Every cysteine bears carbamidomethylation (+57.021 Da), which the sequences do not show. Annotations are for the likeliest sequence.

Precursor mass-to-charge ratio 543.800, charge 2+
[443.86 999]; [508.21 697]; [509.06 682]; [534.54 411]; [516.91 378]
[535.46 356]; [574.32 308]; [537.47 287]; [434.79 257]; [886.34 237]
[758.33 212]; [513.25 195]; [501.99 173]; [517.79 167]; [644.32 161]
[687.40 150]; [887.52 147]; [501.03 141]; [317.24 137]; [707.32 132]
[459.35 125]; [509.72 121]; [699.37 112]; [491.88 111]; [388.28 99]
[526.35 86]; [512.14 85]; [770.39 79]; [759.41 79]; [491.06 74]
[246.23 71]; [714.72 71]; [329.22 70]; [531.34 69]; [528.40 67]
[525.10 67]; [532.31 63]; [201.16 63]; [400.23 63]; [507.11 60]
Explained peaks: y2 +AR 246.23 | y3 +A 317.24 | y4 +A 388.28 | y5 +A 459.35 | y6 +D 574.32 | y7 +L 687.40 | y8 +A 758.33 | y9^2 +Q 443.86 | b2 +TV 201.16 | b3 +Q 329.22 | b4 +A 400.23 | b5 +L 513.25 | b7 +DA 699.37 | b8 +A 770.39 | y9-18^2 434.79 | parent-18^2 534.54 | y8 M+1 759.41
Possible peptides:
* TVQALDAAAAR (firm, 99%)
Explained intensity: 44%; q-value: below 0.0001

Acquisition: Organism of origin: Eubacterium limosum. The sample: strain: ATCC 8486; genome: CP019962.1; material: cells; treatment: gamma-butyrobetaine as growth substrate; dose: 50 mM; medium: defined anaerobic low salt medium. enzyme=trypsin. Which instrument? Orbitrap Fusion. Fragment masses are of low resolution, good to about 0.5 m/z.